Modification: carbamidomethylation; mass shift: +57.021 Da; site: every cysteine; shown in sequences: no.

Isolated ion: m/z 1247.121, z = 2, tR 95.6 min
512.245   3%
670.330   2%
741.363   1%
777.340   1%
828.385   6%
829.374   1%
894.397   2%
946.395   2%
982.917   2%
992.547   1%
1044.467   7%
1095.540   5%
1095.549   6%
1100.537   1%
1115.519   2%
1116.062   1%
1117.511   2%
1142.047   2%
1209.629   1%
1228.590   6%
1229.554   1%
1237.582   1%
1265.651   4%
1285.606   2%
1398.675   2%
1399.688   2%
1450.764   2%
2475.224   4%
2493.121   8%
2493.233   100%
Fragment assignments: y4+ = 512.245; y7+ +ASA = 741.363; y8+ +S = 828.385; y11+ +PGL = 1095.540; y13+ +GL = 1265.651; b8+ = 1044.467; b9+ +A = 1115.519; b10+ +L = 1228.590; b11+ +G = 1285.606; b12+ +L = 1398.675; p+ = 2493.233; b12+ isotope = 1399.688
Match: LQYDYDFVALGLPGLSASASYSR - good
Share of listed intensity explained: 77% | Bonds covered: 8 of 22

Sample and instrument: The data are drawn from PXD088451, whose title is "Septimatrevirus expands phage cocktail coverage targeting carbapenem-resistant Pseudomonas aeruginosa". Proteins were cut into peptides with trypsin. Instrument: timsTOF HT.